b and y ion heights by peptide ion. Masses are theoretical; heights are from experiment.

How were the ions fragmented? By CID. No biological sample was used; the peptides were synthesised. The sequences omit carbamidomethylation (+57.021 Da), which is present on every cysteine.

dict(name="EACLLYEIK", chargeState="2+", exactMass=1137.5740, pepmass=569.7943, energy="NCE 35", ions=[(201.087,2,"b2"),(260.197,9,"y2"),(361.118,4,"b3"),(389.239,42,"y3"),(389.739,4,"y6++"),(469.754,16,"y7++"),(474.202,4,"b4"),(552.303,100,"y4"),(587.286,6,"b5"),(665.387,66,"y5"),(750.349,3,"b6"),(778.471,23,"y6"),(879.392,3,"b7"),(938.502,9,"y7"),(992.476,7,"b8")])

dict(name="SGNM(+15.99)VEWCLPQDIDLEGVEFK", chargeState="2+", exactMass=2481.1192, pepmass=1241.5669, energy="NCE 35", ions=[(406.139,2,"b4"),(423.224,3,"y3"),(505.208,1,"b5"),(579.314,8,"y5"),(634.250,3,"b6"),(708.356,5,"y6"),(820.329,5,"b7"),(821.440,9,"y7"),(936.467,18,"y8"),(980.360,6,"b8"),(1049.551,9,"y9"),(1093.444,27,"b9"),(1112.519,1,"y18++"),(1164.578,7,"y10"),(1169.540,1,"y19++"),(1190.497,2,"b10"),(1292.637,1,"y11"),(1318.555,2,"b11"),(1389.690,100,"y12"),(1433.582,3,"b12"),(1502.774,22,"y13"),(1546.667,6,"b13"),(1661.693,3,"b14"),(1662.804,21,"y14"),(1774.777,3,"b15"),(1848.884,14,"y15"),(1903.820,5,"b16"),(1960.842,2,"b17"),(1977.926,6,"y16")])

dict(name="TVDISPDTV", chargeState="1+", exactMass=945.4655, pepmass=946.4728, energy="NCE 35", ions=[(316.150,7,"b3"),(429.234,2,"b4"),(431.214,100,"y4"),(516.266,18,"b5"),(518.246,58,"y5"),(613.319,5,"b6"),(631.330,12,"y6"),(728.346,16,"b7"),(746.357,20,"y7"),(829.394,62,"b8")])

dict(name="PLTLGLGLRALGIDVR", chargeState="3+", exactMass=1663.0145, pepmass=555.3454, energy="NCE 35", ions=[(175.119,2,"y1"),(211.144,7,"b2"),(274.187,43,"y2"),(312.192,4,"b3"),(425.276,3,"b4"),(450.275,2,"y8++"),(461.298,3,"b9++"),(482.297,2,"b5"),(496.816,7,"b10++"),(502.298,3,"y4"),(506.817,2,"y9++"),(535.327,10,"y10++"),(581.869,3,"b12++"),(591.870,3,"y11++"),(595.381,3,"b6"),(620.380,16,"y12++"),(638.411,3,"b13++"),(652.403,1,"b7"),(676.922,17,"y13++"),(695.924,53,"b14++"),(727.446,100,"y14++"),(743.441,1,"y7"),(783.988,15,"y15++"),(992.625,1,"b10")])

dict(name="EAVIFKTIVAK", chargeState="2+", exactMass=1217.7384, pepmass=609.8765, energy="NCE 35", ions=[(201.087,13,"b2"),(218.150,8,"y2"),(300.155,21,"b3"),(317.218,5,"y3"),(395.229,11,"b7++"),(403.760,5,"y7++"),(413.239,5,"b4"),(430.302,5,"y4"),(460.302,29,"y8++"),(509.837,55,"y9++"),(531.350,24,"y5"),(545.355,26,"y10++"),(560.308,5,"b5"),(659.445,37,"y6"),(789.451,5,"b7"),(806.513,100,"y7"),(902.535,5,"b8"),(919.598,55,"y8"),(1001.603,11,"b9"),(1018.666,8,"y9"),(1072.640,8,"b10")])

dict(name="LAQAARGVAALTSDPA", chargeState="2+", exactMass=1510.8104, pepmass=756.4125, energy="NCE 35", ions=[(302.135,9,"y3"),(389.167,5,"y4"),(455.261,3,"b5"),(490.214,38,"y5"),(511.809,7,"b11++"),(562.333,8,"b12++"),(603.298,28,"y6"),(611.362,8,"b6"),(663.362,22,"b14++"),(664.352,27,"y14++"),(668.384,2,"b7"),(674.336,18,"y7"),(699.870,2,"y15++"),(711.889,11,"b15++"),(745.373,8,"y8"),(767.452,36,"b8"),(838.489,38,"b9"),(844.441,1,"y9"),(901.463,4,"y10"),(909.526,48,"b10"),(1022.611,100,"b11"),(1057.564,3,"y11"),(1123.658,29,"b12"),(1128.601,2,"y12"),(1199.638,2,"y13"),(1210.690,15,"b13"),(1325.717,84,"b14"),(1327.696,3,"y14")])

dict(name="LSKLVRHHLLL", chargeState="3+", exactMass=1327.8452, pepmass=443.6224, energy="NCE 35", ions=[(132.102,3,"y1"),(201.123,3,"b2"),(245.186,15,"y2"),(329.218,1,"b3"),(358.270,2,"y3"),(394.748,2,"y6++"),(417.769,9,"b7++"),(486.299,38,"b8++"),(495.329,3,"y4"),(500.824,10,"y8++"),(541.371,2,"b5"),(542.841,100,"b9++"),(564.872,38,"y9++"),(599.383,52,"b10++"),(608.388,36,"y10++")])

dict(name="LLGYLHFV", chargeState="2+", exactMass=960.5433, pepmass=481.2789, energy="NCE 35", ions=[(227.175,31,"b2"),(265.155,4,"y2"),(284.197,5,"b3"),(339.684,5,"y5++"),(368.195,17,"y6++"),(402.214,7,"y3"),(422.739,63,"b7++"),(424.737,6,"y7++"),(447.260,6,"b4"),(515.298,11,"y4"),(678.361,5,"y5"),(697.403,3,"b6"),(735.382,100,"y6"),(844.472,11,"b7"),(848.466,6,"y7")])

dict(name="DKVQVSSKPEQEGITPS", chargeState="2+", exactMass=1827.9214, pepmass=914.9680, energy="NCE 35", ions=[(304.150,5,"y3"),(343.198,3,"b3"),(471.256,3,"b4"),(570.325,15,"b5"),(657.357,5,"b6"),(678.344,1,"b12++"),(706.854,2,"b13++"),(731.357,2,"y7"),(744.389,8,"b7"),(763.396,20,"b14++"),(793.407,1,"y15++"),(813.920,100,"b15++"),(857.455,17,"y16++"),(860.400,1,"y8"),(862.447,10,"b16++"),(872.484,25,"b8"),(957.452,17,"y9"),(1085.547,5,"y10"),(1098.579,5,"b10"),(1172.579,5,"y11"),(1226.638,5,"b11"),(1259.611,15,"y12"),(1355.680,7,"b12"),(1358.680,4,"y13"),(1412.702,2,"b13"),(1486.738,2,"y14"),(1525.786,19,"b14"),(1585.807,2,"y15"),(1626.833,10,"b15")])

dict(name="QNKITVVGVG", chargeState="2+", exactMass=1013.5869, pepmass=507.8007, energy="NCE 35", ions=[(175.108,3,"y2"),(232.129,10,"y3"),(243.109,1,"b2"),(331.198,13,"y4"),(371.204,3,"b3"),(392.240,3,"b7++"),(420.751,29,"b8++"),(430.266,4,"y5"),(443.771,1,"y9++"),(470.285,100,"b9++"),(484.288,3,"b4"),(531.314,2,"y6"),(585.336,2,"b5"),(644.398,2,"y7"),(684.404,9,"b6"),(772.493,2,"y8"),(783.472,20,"b7"),(840.494,15,"b8")])

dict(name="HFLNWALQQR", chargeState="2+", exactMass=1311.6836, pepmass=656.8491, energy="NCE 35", ions=[(285.135,42,"b2"),(303.178,5,"y2"),(398.219,6,"b3"),(431.236,12,"y3"),(512.262,8,"b4"),(544.320,15,"y4"),(588.320,6,"y9++"),(615.357,24,"y5"),(698.341,11,"b5"),(769.378,7,"b6"),(801.437,21,"y6"),(882.462,9,"b7"),(915.480,47,"y7"),(1010.521,6,"b8"),(1028.564,100,"y8"),(1138.579,5,"b9"),(1175.632,25,"y9")])

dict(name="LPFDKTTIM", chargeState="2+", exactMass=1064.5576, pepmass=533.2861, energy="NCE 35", ions=[(211.144,5,"b2"),(263.142,11,"y2"),(358.213,2,"b3"),(402.219,8,"b7++"),(428.218,6,"y7++"),(458.761,22,"b8++"),(465.238,1,"y4"),(473.239,2,"b4"),(476.744,100,"y8++"),(593.333,4,"y5"),(601.334,2,"b5"),(702.382,1,"b6"),(708.360,8,"y6"),(803.430,30,"b7"),(855.428,23,"y7"),(916.514,26,"b8"),(952.481,4,"y8")])

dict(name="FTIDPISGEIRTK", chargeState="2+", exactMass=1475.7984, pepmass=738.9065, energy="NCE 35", ions=[(249.123,8,"b2"),(404.262,4,"y3"),(452.267,1,"y8++"),(477.234,27,"b4"),(500.793,43,"y9++"),(517.346,9,"y4"),(558.306,15,"y10++"),(574.287,2,"b5"),(614.848,12,"y11++"),(615.330,11,"b11++"),(646.388,3,"y5"),(665.854,7,"b12++"),(687.371,5,"b6"),(703.410,15,"y6"),(774.403,3,"b7"),(790.442,26,"y7"),(903.526,4,"y8"),(960.467,4,"b9"),(1000.579,100,"y9"),(1115.605,13,"y10"),(1228.690,4,"y11"),(1229.652,5,"b11"),(1330.700,2,"b12")])

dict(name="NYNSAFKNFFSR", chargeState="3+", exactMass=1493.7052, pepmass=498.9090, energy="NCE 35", ions=[(205.113,1,"y3++"),(262.151,4,"y2"),(278.114,14,"b2"),(335.669,1,"y5++"),(392.156,1,"b3"),(399.716,4,"y6++"),(409.219,20,"y3"),(413.198,1,"b7++"),(470.220,3,"b8++"),(473.251,4,"y7++"),(479.188,2,"b4"),(508.769,5,"y8++"),(543.754,5,"b9++"),(552.285,15,"y9++"),(556.288,4,"y4"),(609.307,100,"y10++"),(670.331,5,"y5"),(690.838,17,"y11++"),(697.294,11,"b6"),(825.389,2,"b7")])